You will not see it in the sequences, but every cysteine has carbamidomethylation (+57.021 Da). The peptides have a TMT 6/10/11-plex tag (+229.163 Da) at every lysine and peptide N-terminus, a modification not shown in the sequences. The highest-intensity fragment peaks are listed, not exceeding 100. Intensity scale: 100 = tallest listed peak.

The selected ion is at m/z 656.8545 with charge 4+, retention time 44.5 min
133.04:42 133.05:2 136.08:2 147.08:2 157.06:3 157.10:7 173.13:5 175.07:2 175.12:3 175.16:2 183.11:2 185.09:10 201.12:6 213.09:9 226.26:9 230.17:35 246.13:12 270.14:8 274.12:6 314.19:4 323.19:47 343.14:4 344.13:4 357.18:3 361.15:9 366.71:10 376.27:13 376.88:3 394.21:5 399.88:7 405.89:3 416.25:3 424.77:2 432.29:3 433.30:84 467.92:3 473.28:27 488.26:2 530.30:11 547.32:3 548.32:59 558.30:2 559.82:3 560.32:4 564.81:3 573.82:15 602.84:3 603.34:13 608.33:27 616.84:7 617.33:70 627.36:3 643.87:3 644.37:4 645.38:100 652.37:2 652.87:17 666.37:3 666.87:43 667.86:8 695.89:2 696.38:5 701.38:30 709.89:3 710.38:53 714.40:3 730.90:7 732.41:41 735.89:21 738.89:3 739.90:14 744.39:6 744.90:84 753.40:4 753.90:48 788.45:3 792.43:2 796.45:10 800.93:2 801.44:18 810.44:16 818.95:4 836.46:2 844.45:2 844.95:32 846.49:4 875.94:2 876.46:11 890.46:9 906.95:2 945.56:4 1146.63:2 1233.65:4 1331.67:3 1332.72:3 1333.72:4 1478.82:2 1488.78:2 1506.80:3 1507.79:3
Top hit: WKGDNSSVSSLCISPDGK
Certainty: almost certain
Competing matches: none
Formula: C105[13C]12H189N26[15N]3O36S
Monoisotopic mass: 2623.3884 Da
Bonds covered: 15 of 17
Protein: WD repeat-containing protein 43 (WDR43, Q15061)
Taxon: Homo sapiens
Precursor neutral mass: 2623.389 Da
Order taken from the database: K2-D4
Fragment matches:
645.38	y4
744.90	b10-H2O(2+)
433.30	y2
617.33	b7(2+)
548.32	y3
710.38	b9(2+)
753.90	b10(2+)
323.19	y4(2+)
666.87	b8(2+)
133.04	immonium C(cam)
732.41	y5
230.17	tag ion
701.38	b9-H2O(2+)
473.28	b4(2+)
608.33	b7-H2O(2+)
801.44	b11-H2O(2+)
810.44	b11(2+)
573.82	b6(2+)
376.27	y1
246.13	int. LC-CO
530.30	b5(2+)
366.71	y5(2+)
185.09	int. SP
890.46	b12(2+)
213.09	int. PD
361.15	int. SLC
157.10	int. SP-CO
274.12	int. LC
201.12	int. SL
173.13	int. SL-CO
945.56	b4
1333.72	b8+i
343.14	int. SLC-H2O
314.19	y4-H2O(2+)
714.40	y5-H2O
1332.72	b8
564.81	b6-H2O(2+)
627.36	y4-H2O
1506.80	b10
416.25	b1
157.06	int. SS-H2O
183.11	int. SL-H2O
147.08	int. SS-CO
1146.63	b6
1488.78	b10-H2O
175.07	int. SS

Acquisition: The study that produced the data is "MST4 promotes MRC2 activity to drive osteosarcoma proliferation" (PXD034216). The specimen is from Homo sapiens. Experimental condition: strain: SaOS-2; material: osteosarcoma cells; tmt mix: MST4 overexpression and empty vector control, three replicates each. The protein sample was treated with trypsin for digestion. The mass spectrometer used was Orbitrap Fusion, with HCD as the fragmentation method.